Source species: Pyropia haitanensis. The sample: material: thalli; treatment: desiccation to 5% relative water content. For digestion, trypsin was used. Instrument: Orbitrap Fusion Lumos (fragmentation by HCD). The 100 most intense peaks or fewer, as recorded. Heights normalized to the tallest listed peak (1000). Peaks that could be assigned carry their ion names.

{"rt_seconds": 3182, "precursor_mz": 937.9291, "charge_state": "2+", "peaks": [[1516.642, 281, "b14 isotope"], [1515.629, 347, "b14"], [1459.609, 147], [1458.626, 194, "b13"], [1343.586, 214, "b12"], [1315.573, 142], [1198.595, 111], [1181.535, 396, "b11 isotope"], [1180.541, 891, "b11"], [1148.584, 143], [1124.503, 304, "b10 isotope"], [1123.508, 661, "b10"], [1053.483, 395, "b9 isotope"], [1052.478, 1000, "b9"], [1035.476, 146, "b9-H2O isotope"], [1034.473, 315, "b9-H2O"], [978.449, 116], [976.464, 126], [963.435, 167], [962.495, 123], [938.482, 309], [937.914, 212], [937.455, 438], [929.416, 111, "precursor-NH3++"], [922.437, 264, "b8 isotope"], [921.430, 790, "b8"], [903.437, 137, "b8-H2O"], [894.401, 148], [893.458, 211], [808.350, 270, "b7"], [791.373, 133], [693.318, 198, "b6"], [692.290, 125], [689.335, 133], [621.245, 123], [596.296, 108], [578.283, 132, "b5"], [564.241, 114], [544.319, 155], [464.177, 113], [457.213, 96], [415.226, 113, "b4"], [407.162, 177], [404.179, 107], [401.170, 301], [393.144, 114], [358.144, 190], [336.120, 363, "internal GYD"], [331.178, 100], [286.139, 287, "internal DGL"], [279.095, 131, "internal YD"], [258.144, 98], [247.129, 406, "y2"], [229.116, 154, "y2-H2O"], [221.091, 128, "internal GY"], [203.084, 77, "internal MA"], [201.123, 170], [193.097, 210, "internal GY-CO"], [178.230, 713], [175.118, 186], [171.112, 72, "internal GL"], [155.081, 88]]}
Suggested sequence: KGQTYDDLMAGYDGLDI
Probability correct: 0.99
Lower-ranked matches: none
Formula: C81H123N19O30S; Error: +1.7 ppm; Bond coverage: 12 of 16; From protein: Uncharacterized protein (I4F81_002914, A0ACC3BQP7); Location: 494-510; Measured neutral mass: 1873.844 Da